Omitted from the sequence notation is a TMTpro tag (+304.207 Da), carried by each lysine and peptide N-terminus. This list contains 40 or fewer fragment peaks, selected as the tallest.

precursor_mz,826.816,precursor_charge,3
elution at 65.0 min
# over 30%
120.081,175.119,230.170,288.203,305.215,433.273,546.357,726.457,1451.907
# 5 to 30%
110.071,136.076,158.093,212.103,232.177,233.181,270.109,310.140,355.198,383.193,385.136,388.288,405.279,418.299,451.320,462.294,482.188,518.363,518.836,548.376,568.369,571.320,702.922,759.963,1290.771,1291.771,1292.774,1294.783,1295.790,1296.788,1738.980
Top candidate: QLPPN(deam)GDPNFKLFIIR (75%); or another sequence or form (25%)
Peak identities:
120.08: F immonium
158.09: y1-NH3
175.12: y1
212.10: int PN
270.11: int PN(deam)G
288.20: y2
305.22: tag ion
310.14: int PPN(deam)
385.14: int PN(deam)GD
405.28: a1
433.27: b1
482.19: int PPN(deam)GD
518.36: a2
546.36: b2
726.46: y9^2+
1451.91: y9
1738.98: y12

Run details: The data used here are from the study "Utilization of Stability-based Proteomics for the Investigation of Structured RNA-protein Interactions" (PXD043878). Sampled organism(s): Homo sapiens. Sample conditions: strain: LNCaP; material: nuclear lysate. Protein cleavage by trypsin. Instrument = Orbitrap Exploris 480; fragmentation = HCD.